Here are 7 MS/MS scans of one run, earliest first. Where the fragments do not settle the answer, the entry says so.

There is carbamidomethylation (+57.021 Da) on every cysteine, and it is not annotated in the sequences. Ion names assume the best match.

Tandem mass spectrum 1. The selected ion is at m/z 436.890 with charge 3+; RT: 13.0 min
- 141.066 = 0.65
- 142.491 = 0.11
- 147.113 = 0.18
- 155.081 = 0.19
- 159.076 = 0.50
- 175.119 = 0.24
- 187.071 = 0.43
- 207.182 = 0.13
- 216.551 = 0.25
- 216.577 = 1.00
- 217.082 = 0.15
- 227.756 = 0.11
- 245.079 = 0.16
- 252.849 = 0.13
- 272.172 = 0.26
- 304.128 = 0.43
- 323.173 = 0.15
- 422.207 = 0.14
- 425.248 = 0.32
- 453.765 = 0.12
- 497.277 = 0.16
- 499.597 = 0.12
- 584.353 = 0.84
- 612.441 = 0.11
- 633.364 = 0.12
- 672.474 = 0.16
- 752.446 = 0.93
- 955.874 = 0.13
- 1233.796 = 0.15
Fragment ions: 175.119 is y1 +R; 272.172 is y2 +P; 584.353 is y5 +PSK; 752.446 is y7 +PA; 425.248 is y8^2 +P; 453.765 is y9^2 +G; 497.277 is y10^2 +S; 187.071 is b2 +AD; 159.076 is a2; 155.081 is GP internal; 217.082 is ES internal; 245.079 is DE internal; 323.173 is GPPA internal
Likeliest peptide: ADESGPPAPSKPR, 99%
Matched intensity: 53% | Measured neutral mass: 1307.648 Da

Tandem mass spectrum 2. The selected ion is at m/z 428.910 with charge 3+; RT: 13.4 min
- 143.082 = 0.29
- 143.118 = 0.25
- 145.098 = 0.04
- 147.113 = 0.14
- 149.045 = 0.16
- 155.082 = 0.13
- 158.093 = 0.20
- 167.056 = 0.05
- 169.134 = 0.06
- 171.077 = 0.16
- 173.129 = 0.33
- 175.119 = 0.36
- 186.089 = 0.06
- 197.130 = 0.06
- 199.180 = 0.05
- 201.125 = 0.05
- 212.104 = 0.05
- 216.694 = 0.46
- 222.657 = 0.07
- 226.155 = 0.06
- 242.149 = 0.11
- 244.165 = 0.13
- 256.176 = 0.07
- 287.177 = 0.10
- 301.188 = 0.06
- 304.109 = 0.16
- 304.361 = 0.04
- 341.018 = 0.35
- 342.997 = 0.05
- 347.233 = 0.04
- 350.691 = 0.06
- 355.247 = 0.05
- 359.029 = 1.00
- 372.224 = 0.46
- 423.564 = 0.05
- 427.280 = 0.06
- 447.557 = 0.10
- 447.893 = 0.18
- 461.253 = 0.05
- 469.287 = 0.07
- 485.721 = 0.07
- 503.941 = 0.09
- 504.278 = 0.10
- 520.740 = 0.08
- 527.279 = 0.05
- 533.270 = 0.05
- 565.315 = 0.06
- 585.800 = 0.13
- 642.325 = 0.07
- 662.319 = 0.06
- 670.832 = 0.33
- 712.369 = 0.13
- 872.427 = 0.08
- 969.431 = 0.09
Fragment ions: 175.119 is y1 +R; 222.657 is y3^2 +LR; 287.177 is y4^2 +E; 256.176 is b2 +RV; 355.247 is b3 +V; 469.287 is b4 +N; 712.369 is b6 +QD; 158.093 is y1-NH3; 427.280 is y3-NH3
Likeliest peptide: RVVNQDELRR, 90%
Matched intensity: 15% | Measured neutral mass: 1283.708 Da

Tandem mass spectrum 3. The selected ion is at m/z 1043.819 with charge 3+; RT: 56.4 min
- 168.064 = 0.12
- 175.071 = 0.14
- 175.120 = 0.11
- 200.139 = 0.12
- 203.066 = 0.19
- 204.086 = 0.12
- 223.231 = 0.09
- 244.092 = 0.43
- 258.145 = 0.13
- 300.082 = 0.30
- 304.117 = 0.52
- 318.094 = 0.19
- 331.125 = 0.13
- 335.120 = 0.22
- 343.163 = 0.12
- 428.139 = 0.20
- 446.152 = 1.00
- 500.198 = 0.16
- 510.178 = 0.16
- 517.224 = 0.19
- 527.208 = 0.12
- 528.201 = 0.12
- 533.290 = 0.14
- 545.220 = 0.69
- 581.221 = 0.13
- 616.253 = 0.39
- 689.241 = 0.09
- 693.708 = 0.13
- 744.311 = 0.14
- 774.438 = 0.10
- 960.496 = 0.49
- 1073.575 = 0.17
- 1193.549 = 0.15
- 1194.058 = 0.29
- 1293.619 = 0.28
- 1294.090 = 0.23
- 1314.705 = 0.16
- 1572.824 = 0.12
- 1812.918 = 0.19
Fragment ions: 533.290 is y4; 774.438 is y6 +QI; 960.496 is y8 +GE; 1073.575 is y9 +L; 1314.705 is y11 +QL; 1572.824 is y13 +EE; 1193.549 is y22^2; 203.066 is b2 +DS; 318.094 is b3 +D; 446.152 is b4 +Q; 545.220 is b5 +V; 616.253 is b6 +A; 744.311 is b7 +Q; 258.145 is y2-H2O; 300.082 is b3-H2O; 428.139 is b4-H2O; 527.208 is b5-H2O; 528.201 is b5-NH3; 175.071 is a2; 517.224 is a5; 244.092 is DQ internal; 331.125 is SDQ internal; 343.163 is DQV internal; 1194.058 is y22^2 isotope
Likeliest peptide: DSDQVAQGDGEESPAAEEQLLGEQIKEEK, 90%
Matched intensity: 69% | Measured neutral mass: 3128.435 Da

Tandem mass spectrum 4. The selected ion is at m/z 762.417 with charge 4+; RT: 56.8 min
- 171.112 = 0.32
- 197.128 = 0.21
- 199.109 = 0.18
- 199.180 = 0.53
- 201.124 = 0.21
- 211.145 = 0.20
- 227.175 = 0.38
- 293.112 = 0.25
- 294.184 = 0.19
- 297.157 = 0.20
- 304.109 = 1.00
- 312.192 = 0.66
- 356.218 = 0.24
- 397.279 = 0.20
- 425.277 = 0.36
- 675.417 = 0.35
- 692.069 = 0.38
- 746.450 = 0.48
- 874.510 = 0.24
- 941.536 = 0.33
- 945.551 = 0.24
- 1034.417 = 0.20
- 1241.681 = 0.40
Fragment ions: 675.417 is y6; 746.450 is y7 +A; 874.510 is y8 +Q; 945.551 is y9 +A; 1241.681 is y12 +PAQ; 199.109 is b2 +TP; 312.192 is b3 +L; 425.277 is b4 +I; 294.184 is b3-H2O; 171.112 is a2; 397.279 is a4; 199.180 is LI-CO internal; 211.145 is PL internal; 227.175 is LI internal; 297.157 is PAQ internal
Likeliest peptide: TPLIFVDPNRSPAGPAATPAQAQATGTLRK, 90%
Matched intensity: 64% | Measured neutral mass: 3045.639 Da

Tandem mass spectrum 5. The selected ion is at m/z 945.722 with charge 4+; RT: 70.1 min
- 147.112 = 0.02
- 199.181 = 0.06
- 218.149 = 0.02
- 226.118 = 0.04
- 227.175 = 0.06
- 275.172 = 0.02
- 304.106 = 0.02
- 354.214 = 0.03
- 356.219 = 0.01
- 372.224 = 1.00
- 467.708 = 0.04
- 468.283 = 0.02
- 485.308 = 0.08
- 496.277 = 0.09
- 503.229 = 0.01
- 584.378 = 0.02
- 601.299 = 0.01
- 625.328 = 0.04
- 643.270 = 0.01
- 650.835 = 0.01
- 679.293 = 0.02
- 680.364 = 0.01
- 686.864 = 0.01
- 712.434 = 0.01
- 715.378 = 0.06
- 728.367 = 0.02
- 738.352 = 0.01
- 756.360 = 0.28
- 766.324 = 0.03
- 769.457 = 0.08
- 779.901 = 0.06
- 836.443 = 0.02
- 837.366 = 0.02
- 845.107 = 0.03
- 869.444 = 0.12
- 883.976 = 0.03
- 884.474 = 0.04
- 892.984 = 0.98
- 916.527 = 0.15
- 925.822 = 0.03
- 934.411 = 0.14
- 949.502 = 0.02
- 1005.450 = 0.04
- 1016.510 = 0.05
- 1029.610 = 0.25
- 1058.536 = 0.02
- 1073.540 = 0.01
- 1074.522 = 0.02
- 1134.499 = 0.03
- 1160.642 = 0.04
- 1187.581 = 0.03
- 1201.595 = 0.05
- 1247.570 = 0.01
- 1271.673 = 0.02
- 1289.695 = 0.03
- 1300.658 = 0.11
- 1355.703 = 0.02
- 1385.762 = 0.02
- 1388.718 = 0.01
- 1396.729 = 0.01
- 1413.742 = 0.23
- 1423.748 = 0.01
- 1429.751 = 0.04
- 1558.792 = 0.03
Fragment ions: 147.112 is y1 +K; 679.293 is y7; 766.324 is y8 +S; 837.366 is y9 +A; 934.411 is y10 +P; 467.708 is y10^2; 1005.450 is y11 +A; 503.229 is y11^2; 1134.499 is y12 +E; 1247.570 is y13 +L; 845.107 is b22^3; 925.822 is b24^3 +LE; 1423.748 is b25^2 +A; 949.502 is b25^3; 1160.642 is b10-NH3; 1289.695 is b11-NH3
Likeliest peptide: LAQELRPQIQELLHSEHLGPNELEAPASGGSSEDK, 60%
Measured neutral mass: 3778.859 Da

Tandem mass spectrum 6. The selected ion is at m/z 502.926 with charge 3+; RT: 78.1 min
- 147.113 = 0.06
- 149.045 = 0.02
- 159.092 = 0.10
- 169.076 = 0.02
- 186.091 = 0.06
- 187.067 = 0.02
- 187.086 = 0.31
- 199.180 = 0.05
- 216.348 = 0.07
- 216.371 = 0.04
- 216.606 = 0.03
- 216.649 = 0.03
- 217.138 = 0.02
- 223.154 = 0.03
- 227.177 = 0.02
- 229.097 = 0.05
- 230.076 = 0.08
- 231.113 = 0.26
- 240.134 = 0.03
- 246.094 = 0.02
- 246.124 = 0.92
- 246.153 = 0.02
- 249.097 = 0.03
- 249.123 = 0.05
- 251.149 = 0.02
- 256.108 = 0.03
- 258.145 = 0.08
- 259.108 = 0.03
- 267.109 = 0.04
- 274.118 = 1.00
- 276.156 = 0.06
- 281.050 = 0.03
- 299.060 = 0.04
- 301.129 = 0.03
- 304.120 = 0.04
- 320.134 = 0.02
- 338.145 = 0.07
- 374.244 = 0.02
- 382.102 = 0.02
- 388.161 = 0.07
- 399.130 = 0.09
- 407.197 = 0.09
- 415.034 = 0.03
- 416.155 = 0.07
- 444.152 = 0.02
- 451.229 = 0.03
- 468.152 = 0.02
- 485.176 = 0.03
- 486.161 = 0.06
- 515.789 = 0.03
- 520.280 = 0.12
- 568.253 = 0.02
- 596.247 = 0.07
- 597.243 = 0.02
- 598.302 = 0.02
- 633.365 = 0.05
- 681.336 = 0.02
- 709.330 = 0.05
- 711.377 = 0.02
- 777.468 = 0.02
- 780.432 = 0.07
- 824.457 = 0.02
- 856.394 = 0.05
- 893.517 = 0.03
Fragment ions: 147.113 is y1 +K; 276.156 is y2 +E; 407.197 is y3 +M; 520.280 is y4 +L; 633.365 is y5 +L; 780.432 is y6 +F; 893.517 is y7 +I; 515.789 is y8^2 +H; 258.145 is y2-H2O; 259.108 is b2-H2O; 596.247 is b5-H2O; 709.330 is b6-H2O; 856.394 is b7-H2O; 249.123 is a2
Likeliest peptide: EFAEHIFLLMEK, 99%
Matched intensity: 17% | Measured neutral mass: 1505.756 Da

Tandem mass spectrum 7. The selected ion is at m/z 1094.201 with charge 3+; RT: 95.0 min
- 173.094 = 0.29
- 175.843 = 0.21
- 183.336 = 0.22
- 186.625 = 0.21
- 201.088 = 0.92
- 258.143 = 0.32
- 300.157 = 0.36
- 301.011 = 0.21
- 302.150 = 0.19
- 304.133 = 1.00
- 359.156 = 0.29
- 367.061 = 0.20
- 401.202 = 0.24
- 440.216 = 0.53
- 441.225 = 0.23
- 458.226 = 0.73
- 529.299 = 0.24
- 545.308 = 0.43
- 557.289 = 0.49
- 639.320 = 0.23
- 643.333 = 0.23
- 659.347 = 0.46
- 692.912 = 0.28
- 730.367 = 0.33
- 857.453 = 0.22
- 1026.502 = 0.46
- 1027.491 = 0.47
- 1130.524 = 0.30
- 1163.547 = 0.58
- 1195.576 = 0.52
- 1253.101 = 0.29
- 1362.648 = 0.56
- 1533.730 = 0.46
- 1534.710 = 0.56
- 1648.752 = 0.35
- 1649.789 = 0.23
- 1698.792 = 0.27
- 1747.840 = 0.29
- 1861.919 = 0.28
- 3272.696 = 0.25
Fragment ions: 545.308 is y5; 659.347 is y6 +N; 1026.502 is y9 +GFY; 1163.547 is y10 +H; 1648.752 is y15; 1195.576 is y22^2; 1362.648 is y25^2 +GYN; 201.088 is b2 +AE; 300.157 is b3 +V; 401.202 is b4 +T; 458.226 is b5 +G; 557.289 is b6 +V; 1533.730 is b15; 1747.840 is b17 +VD; 440.216 is b5-H2O; 173.094 is a2; 529.299 is a6; 258.143 is VTG internal; 302.150 is PFG internal; 441.225 is VHGF internal
Likeliest peptide: AEVTGVGYNPFGEVIVDGDVVHGFYNPSVSR, 90%
Matched intensity: 58% | Measured neutral mass: 3279.581 Da

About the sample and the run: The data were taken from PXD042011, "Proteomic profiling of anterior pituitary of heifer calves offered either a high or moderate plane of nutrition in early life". Derived from Bos taurus. Conditions of this sample: material: anterior pituitary; treatment: high plane of nutrition; time: 21 weeks of age. For digestion, trypsin was used. MS instrument: Q Exactive HF | fragmentation: HCD.